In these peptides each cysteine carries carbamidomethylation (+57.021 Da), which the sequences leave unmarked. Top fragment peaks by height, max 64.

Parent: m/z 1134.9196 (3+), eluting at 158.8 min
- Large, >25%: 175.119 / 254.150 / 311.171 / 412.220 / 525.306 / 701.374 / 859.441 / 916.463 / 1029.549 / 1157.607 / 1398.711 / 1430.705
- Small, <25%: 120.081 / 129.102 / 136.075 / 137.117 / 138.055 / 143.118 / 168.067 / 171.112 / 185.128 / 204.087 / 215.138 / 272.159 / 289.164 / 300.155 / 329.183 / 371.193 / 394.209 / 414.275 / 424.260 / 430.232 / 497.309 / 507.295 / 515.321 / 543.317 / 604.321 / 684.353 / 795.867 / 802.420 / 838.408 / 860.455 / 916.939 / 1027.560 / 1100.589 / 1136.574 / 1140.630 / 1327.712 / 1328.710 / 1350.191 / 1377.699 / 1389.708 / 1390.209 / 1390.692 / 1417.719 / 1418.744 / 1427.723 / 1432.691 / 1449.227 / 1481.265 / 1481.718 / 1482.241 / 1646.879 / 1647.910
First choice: GTLGLTPPTTERFGQAATM(ox)EGIGAIGGTPPAFNR
How sure: fairly confident, 85%
Modifications: oxidation on M19; Formula: C148H236N42O48S; Calculated mass: 3401.7038 Da; Precursor error: +9.7 ppm; Explained intensity: 61%; Source protein: Non-POU domain-containing octamer-binding protein (NONO, Q15233); Position in protein: 423-456; Taxon: Homo sapiens; Measured neutral mass: 3401.737 Da; Order not shown by the fragments: G1-L3, L5-T6, P7-E20, G21-I22, P30-F32
Fragment ions:
* 916.463 = y9
* 1398.711 = y28-CH4SO^2+
* 701.374 = y6
* 1157.607 = y12
* 1430.705 = y28^2+
* 1029.549 = y10
* 525.306 = b6-H2O
* 311.171 = b4-H2O
* 254.150 = b3-H2O
* 175.119 = y1
* 859.441 = y8
* 329.183 = b4
* 1328.710 = y14 iso1
* 300.155 = PTT internal
* 272.159 = b3
* 1100.589 = y11
* 1327.712 = y14
* 424.260 = b5-H2O
* 684.353 = y6-NH3
* 802.420 = y7
* 215.138 = TL internal
* 171.112 = LG internal
* 185.128 = AI internal
* 543.317 = b6
* 120.081 = immonium F
* 515.321 = a6
* 289.164 = y2
* 143.118 = LG-CO internal
* 604.321 = y5

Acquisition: The specimen is from Homo sapiens. Recorded for this sample: material: breast tumour tissue (FFPE) spiked with super-SILAC mix. The peptide ions were fragmented by HCD.